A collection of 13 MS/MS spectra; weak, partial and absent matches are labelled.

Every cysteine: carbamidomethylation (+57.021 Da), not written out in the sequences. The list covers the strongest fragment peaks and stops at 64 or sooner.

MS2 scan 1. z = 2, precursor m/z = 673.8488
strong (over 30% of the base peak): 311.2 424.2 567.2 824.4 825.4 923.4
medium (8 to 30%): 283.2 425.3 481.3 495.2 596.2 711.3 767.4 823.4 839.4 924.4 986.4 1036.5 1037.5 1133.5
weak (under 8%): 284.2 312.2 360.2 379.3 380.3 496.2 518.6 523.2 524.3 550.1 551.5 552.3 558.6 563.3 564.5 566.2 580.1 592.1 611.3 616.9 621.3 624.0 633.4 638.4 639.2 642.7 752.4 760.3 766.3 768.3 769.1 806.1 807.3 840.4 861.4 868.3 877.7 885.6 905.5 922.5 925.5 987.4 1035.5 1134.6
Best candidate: YFLVGSNNAETK(+4), probability 0.99
Elemental formula: C60H87[2H]4N15O20 | Monoisotopic mass: 1345.6816 Da
Peak labels:
y5: 566.2
y7: 767.4
y8: 824.4
y9: 923.4
y10: 1036.5
b2: 311.2
b3: 424.2
b4: 523.2
y9-H2O: 905.5
a2: 283.2
a4: 495.2
a5: 552.3
b3 isotope: 425.3
b4 isotope: 524.3
y7 isotope: 768.3
y8 isotope: 825.4
y9 isotope: 924.4
y10 isotope: 1037.5

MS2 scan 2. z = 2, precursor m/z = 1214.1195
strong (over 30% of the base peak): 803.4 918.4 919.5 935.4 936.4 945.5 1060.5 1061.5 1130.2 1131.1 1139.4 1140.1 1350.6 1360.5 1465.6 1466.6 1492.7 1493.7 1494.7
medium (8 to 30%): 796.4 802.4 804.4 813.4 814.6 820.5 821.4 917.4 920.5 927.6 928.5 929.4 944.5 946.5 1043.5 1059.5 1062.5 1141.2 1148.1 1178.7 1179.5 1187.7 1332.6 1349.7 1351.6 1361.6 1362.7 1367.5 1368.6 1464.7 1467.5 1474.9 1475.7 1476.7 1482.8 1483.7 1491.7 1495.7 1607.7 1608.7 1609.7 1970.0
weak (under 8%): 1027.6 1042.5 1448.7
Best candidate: QLPFR(+6)GDDGIFDDNFIEER(+6)K(+4), probability 0.90
Elemental formula: C95[13C]12H155[2H]4N29O35 | Monoisotopic mass: 2426.2207 Da
Peak labels:
y7: 945.5
y8: 1060.5
y12: 1492.7
y13: 1607.7
b7: 820.5
b8: 935.4
b12: 1367.5
b13: 1482.8
y6-H2O: 813.4
y7-H2O: 927.6
y7-NH3: 928.5
y8-H2O: 1042.5
y8-NH3: 1043.5
y12-NH3: 1475.7
b7-H2O: 802.4
b7-NH3: 803.4
b8-H2O: 917.4
b8-NH3: 918.4
b12-H2O: 1349.7
b13-NH3: 1465.6
b7-NH3 isotope: 804.4
y6-H2O isotope: 814.6
b7 isotope: 821.4
b8-NH3 isotope: 919.5
y7-NH3 isotope: 929.4
b8 isotope: 936.4
y7 isotope: 946.5
y8 isotope: 1061.5
b12 isotope: 1368.6
b13-NH3 isotope: 1466.6
y12-NH3 isotope: 1476.7
y12 isotope: 1493.7
y13 isotope: 1608.7

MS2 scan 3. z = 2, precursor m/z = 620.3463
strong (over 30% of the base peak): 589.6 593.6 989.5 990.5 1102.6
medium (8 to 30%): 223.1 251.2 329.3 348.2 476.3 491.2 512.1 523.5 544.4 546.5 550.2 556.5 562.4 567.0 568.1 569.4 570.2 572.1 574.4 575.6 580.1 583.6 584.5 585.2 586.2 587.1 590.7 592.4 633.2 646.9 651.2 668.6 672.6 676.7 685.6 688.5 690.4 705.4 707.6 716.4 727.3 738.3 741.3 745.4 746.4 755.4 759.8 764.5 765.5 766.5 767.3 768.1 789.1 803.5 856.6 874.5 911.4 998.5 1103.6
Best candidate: HLDALTLFSSK(+8), probability 0.99
Elemental formula: C50[13C]6H90N12[15N]2O17 | Monoisotopic mass: 1238.6750 Da
Peak labels:
y3: 329.3
y4: 476.3
y5: 589.6
y6: 690.4
y7: 803.5
y8: 874.5
y9: 989.5
y10: 1102.6
b2: 251.2
b5: 550.2
b7: 764.5
b8: 911.4
b9: 998.5
b3-H2O: 348.2
b7-H2O: 746.4
a2: 223.1
y5 isotope: 590.7
b7 isotope: 765.5
y9 isotope: 990.5
y10 isotope: 1103.6

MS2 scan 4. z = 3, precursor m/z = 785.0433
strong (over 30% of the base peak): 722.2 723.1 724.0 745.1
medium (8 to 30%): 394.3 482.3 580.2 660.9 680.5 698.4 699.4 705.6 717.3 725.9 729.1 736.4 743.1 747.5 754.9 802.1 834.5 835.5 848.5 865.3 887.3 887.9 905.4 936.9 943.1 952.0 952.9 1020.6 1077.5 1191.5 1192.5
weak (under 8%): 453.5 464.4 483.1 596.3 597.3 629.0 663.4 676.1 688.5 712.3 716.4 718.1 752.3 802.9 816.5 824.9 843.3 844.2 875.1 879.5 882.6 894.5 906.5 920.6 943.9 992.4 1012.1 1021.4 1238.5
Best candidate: ADAGK(+8)EGNNPAENGDAK(+8)TDQAQK(+8), probability 0.99
Elemental formula: C74[13C]18H149N25[15N]6O40 | Monoisotopic mass: 2352.1004 Da
Peak labels:
y4: 482.3
y6: 698.4
y7: 834.5
y8: 905.4
y9: 1020.6
y10: 1077.5
y11: 1191.5
y11++: 596.3
y12++: 660.9
y14++: 745.1
y15++: 802.1
y17++: 887.3
y18++: 952.0
b6: 580.2
b9: 865.3
b19++: 936.9
y7-H2O: 816.5
y18-H2O++: 943.1
y6 isotope: 699.4
y8 isotope: 906.5
y9 isotope: 1021.4
y11 isotope: 1192.5

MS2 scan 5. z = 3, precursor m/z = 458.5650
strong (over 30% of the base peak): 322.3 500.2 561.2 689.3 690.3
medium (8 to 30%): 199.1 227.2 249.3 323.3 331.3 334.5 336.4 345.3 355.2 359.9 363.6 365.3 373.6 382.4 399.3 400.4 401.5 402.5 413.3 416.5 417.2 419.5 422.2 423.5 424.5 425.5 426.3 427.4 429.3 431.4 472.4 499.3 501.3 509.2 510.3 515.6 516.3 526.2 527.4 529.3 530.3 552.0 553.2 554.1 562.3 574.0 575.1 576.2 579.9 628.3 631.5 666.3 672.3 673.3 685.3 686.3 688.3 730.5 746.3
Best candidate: QHLFYGQYEGK(+4), probability 0.35
Peak labels:
y4: 500.2
y5: 628.3
y6: 685.3
b4: 526.2
b5: 689.3
b5++: 345.3
b6: 746.3
y4 isotope: 501.3
b4 isotope: 527.4
b5 isotope: 690.3

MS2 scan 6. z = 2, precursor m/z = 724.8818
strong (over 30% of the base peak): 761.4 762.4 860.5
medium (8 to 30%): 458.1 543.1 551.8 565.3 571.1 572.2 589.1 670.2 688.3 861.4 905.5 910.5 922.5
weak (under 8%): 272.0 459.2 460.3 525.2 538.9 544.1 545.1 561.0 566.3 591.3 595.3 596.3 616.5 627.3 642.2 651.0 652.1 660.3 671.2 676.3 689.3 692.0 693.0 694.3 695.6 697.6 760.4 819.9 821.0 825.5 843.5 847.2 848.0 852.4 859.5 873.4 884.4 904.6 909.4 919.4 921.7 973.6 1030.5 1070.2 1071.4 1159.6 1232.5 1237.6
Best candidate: ECEGIVPVPLAEK(+8), probability 0.99
Elemental formula: C57[13C]6H105N13[15N]2O21S | Monoisotopic mass: 1447.7472 Da
Peak labels:
y5: 565.3
y7: 761.4
y8: 860.5
y9: 973.6
y10: 1030.5
y11: 1159.6
b5: 589.1
b6: 688.3
b8: 884.4
y8-NH3: 843.5
b2-H2O: 272.0
b4-H2O: 458.1
b5-H2O: 571.1
b6-H2O: 670.2
b4-H2O isotope: 459.2
y5 isotope: 566.3
b5-H2O isotope: 572.2
b6-H2O isotope: 671.2
b6 isotope: 689.3
y7 isotope: 762.4
y8 isotope: 861.4

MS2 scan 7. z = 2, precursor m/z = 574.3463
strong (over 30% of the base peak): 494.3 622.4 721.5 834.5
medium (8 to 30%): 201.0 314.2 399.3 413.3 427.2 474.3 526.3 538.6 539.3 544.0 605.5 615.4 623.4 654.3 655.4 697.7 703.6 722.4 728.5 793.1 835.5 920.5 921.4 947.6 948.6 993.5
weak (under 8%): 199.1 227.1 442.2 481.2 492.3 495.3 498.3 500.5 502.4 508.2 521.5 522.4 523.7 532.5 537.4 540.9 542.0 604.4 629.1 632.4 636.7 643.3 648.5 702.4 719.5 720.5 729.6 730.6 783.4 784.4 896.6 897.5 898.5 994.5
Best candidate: AELIVQPELK(+8), probability 0.99
Elemental formula: C46[13C]6H90N10[15N]2O16 | Monoisotopic mass: 1146.6740 Da
Peak labels:
y4: 494.3
y5: 622.4
y6: 721.5
y7: 834.5
y8: 947.6
y8++: 474.3
y9++: 539.3
b2: 201.0
b3: 314.2
b4: 427.2
b5: 526.3
b6: 654.3
b9: 993.5
y5-H2O: 604.4
a4: 399.3
a5: 498.3
y4 isotope: 495.3
y5 isotope: 623.4
y6 isotope: 722.4
y7 isotope: 835.5
y8 isotope: 948.6

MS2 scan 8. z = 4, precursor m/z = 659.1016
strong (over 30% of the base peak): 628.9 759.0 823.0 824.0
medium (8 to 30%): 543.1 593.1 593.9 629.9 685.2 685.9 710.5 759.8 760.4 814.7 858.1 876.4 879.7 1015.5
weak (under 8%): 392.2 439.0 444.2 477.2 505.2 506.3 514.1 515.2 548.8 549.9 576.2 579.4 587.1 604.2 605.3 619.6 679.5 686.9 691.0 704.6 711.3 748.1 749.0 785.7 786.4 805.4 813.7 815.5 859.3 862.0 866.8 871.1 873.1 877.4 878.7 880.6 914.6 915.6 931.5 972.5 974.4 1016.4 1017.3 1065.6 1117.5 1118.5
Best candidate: YDLLVSNAIQFLASVCER(+6)PHYK(+4), probability 0.99
Elemental formula: C113[13C]6H179[2H]4N31O34S | Monoisotopic mass: 2632.3717 Da
Peak labels:
y5: 710.5
y9++: 593.1
y10++: 628.9
y11++: 685.2
y12++: 759.0
y13++: 823.0
y14++: 879.7
y17++: 1015.5
b3: 392.2
b4: 505.2
b5: 604.2
b7: 805.4
b8: 876.4
b10: 1117.5
b5 isotope: 605.3
y5 isotope: 711.3
b8 isotope: 877.4
b10 isotope: 1118.5

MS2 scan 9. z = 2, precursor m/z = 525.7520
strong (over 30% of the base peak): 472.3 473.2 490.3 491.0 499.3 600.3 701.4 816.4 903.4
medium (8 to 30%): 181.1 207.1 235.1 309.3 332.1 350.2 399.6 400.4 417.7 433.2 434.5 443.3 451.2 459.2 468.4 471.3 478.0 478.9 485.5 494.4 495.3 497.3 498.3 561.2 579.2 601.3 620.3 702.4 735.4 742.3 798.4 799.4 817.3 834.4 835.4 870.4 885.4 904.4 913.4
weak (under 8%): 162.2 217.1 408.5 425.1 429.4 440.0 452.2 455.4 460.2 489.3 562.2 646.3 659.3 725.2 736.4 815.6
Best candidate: FSDTQYQR(+6), probability 0.99
Elemental formula: C39[13C]6H65N13O16 | Monoisotopic mass: 1049.4874 Da
Peak labels:
y1: 181.1
y2: 309.3
y3: 472.3
y4: 600.3
y5: 701.4
y6: 816.4
y7: 903.4
b2: 235.1
b3: 350.2
b4: 451.2
b5: 579.2
b6: 742.3
b7: 870.4
y3-NH3: 455.4
y7-H2O: 885.4
b2-H2O: 217.1
b3-H2O: 332.1
b4-H2O: 433.2
b5-H2O: 561.2
b6-NH3: 725.2
a2: 207.1
y3 isotope: 473.2
y4 isotope: 601.3
y5 isotope: 702.4
y6 isotope: 817.3
y7 isotope: 904.4

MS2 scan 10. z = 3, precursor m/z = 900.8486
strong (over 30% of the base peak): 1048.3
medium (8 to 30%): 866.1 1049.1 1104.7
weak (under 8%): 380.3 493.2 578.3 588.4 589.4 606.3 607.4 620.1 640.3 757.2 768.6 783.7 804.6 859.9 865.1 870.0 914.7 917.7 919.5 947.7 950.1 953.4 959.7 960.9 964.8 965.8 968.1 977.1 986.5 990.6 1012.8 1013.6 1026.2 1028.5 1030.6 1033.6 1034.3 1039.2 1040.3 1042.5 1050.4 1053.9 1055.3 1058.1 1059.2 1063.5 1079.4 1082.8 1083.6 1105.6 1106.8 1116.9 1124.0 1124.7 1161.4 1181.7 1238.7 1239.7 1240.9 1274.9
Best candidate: SEYLLPVAPSK(+8)PTAPIFLQGLSDLK(+8), probability 0.90
Elemental formula: C114[13C]12H202N24[15N]4O36 | Monoisotopic mass: 2699.5121 Da
Peak labels:
y6: 640.3
y7: 768.6
y9: 1028.5
y11: 1238.7
y16++: 866.1
y17++: 914.7
y18++: 950.1
y20++: 1048.3
y21++: 1104.7
y22++: 1161.4
b3: 380.3
b5: 606.3
y10-NH3: 1124.7

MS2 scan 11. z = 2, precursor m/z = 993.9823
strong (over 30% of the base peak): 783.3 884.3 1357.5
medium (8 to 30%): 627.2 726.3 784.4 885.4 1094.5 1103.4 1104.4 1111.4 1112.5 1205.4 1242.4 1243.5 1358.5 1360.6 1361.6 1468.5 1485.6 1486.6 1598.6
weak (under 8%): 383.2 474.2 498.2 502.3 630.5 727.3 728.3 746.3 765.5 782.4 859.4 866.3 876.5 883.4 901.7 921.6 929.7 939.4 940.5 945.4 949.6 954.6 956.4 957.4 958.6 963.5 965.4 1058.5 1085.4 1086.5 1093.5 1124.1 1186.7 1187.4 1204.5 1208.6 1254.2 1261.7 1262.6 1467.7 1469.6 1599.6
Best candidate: FAGLLQDMQVTGVEDDSR(+6), probability 0.99
Elemental formula: C77[13C]6H133N23O31S | Monoisotopic mass: 1985.9460 Da
Peak labels:
y3: 383.2
y4: 498.2
y5: 627.2
y6: 726.3
y7: 783.3
y8: 884.3
y10: 1111.4
y11: 1242.4
y12: 1357.5
y13: 1485.6
y14: 1598.6
b5: 502.3
b10: 1103.4
b11: 1204.5
b13: 1360.6
y8-H2O: 866.3
y9-H2O: 965.4
y10-H2O: 1093.5
y10-NH3: 1094.5
y13-H2O: 1467.7
y13-NH3: 1468.5
b8-NH3: 859.4
b10-H2O: 1085.4
b11-NH3: 1187.4
a5: 474.2
y7 isotope: 784.4
y8 isotope: 885.4
b10 isotope: 1104.4
y10 isotope: 1112.5
y11 isotope: 1243.5
y12 isotope: 1358.5
b13 isotope: 1361.6
y13-NH3 isotope: 1469.6
y13 isotope: 1486.6
y14 isotope: 1599.6

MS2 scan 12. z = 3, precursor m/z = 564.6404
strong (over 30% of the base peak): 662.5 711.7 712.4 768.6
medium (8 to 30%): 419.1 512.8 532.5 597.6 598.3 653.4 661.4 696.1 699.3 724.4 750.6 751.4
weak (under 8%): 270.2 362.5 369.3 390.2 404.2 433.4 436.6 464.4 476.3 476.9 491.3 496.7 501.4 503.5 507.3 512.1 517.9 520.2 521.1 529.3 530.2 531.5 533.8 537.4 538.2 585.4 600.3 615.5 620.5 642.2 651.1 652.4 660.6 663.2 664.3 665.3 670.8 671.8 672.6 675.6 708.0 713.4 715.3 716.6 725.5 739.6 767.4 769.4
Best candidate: GVLVEIEDLPASHFR(+10), probability 0.99
Elemental formula: C70[13C]6H120N16[15N]4O23 | Monoisotopic mass: 1690.8918 Da
Peak labels:
y6: 724.4
y10++: 597.6
y11++: 662.5
y12++: 711.7
y13++: 768.6
y13+++: 512.8
b3: 270.2
b4: 369.3
y11-H2O++: 653.4
y7++ or b8-H2O++: 419.1
y6 isotope: 725.5

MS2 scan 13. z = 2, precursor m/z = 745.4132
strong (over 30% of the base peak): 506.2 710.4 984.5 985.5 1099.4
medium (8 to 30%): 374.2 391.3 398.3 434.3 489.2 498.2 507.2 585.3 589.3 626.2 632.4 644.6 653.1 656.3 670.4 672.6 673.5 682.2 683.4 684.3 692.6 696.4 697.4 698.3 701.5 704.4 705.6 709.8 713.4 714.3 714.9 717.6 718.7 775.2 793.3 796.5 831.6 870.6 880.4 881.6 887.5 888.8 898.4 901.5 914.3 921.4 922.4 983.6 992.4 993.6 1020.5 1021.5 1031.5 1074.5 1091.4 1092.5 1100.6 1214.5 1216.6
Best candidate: R(+6)IDDSTVAGVAFAR(+6), probability 0.99
Elemental formula: C51[13C]12H104N20O21 | Monoisotopic mass: 1488.8087 Da
Peak labels:
y6: 626.2
y7: 697.4
y8: 796.5
y10: 984.5
y11: 1099.4
y12: 1214.5
b3: 391.3
b4: 506.2
b7: 793.3
b9: 921.4
b10: 1020.5
y9-NH3: 880.4
b3-NH3: 374.2
b4-NH3: 489.2
b11-NH3: 1074.5
b4 isotope: 507.2
y7 isotope: 698.3
b9 isotope: 922.4
y10 isotope: 985.5
b10 isotope: 1021.5
y11 isotope: 1100.6

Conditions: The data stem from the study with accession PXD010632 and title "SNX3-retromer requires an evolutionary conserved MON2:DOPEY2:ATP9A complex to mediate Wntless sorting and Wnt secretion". Sampled organism(s): Homo sapiens. The sample: strain: RPE-1; material: cell lysate; extract: GFP nanotrap immunoprecipitation; silac channels: GFP (light), GFP-SNX3 (medium), GFP-SNX12 (heavy). Peptides were generated by digestion with trypsin. Precursors were fragmented using CID; instrument: LTQ Orbitrap Velos. Expect fragment mass errors of up to 0.5 m/z.